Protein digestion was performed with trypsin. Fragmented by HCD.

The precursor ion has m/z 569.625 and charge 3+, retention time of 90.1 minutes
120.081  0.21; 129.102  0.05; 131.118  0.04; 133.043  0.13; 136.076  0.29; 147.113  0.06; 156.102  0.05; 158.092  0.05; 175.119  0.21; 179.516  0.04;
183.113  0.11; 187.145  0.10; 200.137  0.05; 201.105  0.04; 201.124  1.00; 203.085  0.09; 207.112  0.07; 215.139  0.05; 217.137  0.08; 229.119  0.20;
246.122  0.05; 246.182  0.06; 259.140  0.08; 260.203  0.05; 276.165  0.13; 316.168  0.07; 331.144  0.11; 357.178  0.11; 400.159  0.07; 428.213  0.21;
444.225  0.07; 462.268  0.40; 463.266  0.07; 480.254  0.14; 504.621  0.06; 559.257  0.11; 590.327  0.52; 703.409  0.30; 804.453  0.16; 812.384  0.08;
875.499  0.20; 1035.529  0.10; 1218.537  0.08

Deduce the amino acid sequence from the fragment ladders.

The precursor ion at m/z 569.625 carries charge 3+, so its neutral mass is 1705.853 Da.

From the C-terminus, the y series, with water plus one proton (19.018) as its origin:
y1 175.119: +156.101 = R
y2 276.165: +101.046 = T
y4 462.268: +186.103 = a gap, perhaps S + V
y5 590.327: +128.059 = Q
y6 703.409: +113.082 = L/I
y7 804.453: +101.044 = T
y8 875.499: +71.046 = A
y9 1035.529: +160.030 = C(+57.02)
What remains between the final y ion and the whole peptide (MH+)? 671.33 = an unassigned stretch

Stepping through the b ions from the N-terminus, beginning from a proton (1.007):
b2 229.119: +228.112 = a gap, perhaps D + L/I, or E + V, or M + P
b3 357.178: +128.059 = Q
b4 428.213: +71.035 = A
b5 559.257: +131.044 = M

b 559.257 plus y 1035.529 differs from the neutral mass plus two protons by 113.08 = L/I

What the steps support is (228.112 Da)QAMLC(cam)ATLQ(186.103 Da)TR; they leave the rest open. Leu and Ile weigh the same, so both are written L.

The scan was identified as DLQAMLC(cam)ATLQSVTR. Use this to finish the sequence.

Gap 228.112 -> DL (228.111)
Gap 186.103 -> SV (186.100)
The peptide's calculated mass is 1705.849 Da.

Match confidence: firm, 99%
Annotated peaks:
- 133.043: immonium C(cam)
- 158.092: y(1)-NH3
- 175.119: y(1)
- 187.145: int(TL-CO)
- 201.124: a(2)
- 203.085: int(AM)
- 215.139: int(TL)
- 229.119: b(2)
- 259.140: y(2)-NH3
- 276.165: y(2)
- 316.168: int(AML)
- 331.144: int(QAM)
- 357.178: b(3)
- 428.213: b(4)
- 462.268: y(4)
- 559.257: b(5)
- 590.327: y(5)
- 703.409: y(6)
- 804.453: y(7)
- 875.499: y(8)
- 1035.529: y(9)